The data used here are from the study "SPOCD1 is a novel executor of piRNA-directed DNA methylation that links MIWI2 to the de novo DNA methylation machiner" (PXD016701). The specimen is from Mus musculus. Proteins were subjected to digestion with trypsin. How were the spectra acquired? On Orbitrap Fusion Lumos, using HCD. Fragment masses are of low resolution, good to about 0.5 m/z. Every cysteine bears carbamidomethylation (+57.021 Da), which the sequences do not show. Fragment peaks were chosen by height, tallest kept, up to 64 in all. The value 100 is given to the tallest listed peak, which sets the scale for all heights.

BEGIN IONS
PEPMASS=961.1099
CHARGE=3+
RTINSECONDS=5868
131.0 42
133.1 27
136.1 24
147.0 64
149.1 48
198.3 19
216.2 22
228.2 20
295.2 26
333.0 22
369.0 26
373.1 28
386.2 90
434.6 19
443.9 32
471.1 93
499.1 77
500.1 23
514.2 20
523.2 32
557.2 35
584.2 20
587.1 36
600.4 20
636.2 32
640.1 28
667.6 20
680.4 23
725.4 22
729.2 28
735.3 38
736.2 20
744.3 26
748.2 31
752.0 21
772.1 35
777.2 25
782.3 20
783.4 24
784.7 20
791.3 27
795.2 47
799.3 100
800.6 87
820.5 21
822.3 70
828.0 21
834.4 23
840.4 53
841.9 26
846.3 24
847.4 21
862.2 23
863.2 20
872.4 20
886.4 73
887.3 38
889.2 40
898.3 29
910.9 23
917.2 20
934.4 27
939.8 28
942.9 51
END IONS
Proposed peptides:
* [Gln->pyro-Glu]-QGCGIPTHYICVLNTANLSPDHM[Oxidation]QR (confidence 0.90)
Formula: C121H189N37O39S3; Precursor error: -0.9 ppm; Backbone bonds with an ion: 10 of 24; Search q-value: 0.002; Organism: Mus musculus; Measured neutral mass: 2880.308 Da; Order taken from the database: Q1-G4, P6-T7, I10-C11, V12-A16, N17-L18, P20-D21, H22-R25
Labelled peaks:
y4 587.1
y6 799.3
y7 886.4
y7(2+) 443.9
y9(2+) 557.2
y16(2+) 942.9
y18(3+) 729.2
y20(3+) 795.2
b4 386.2
b5 499.1
b8 834.4
b11(2+) 636.2
y6-NH3 782.3
b4-NH3 369.0
imm Y 136.1
b5+i 500.1
y7+i 887.3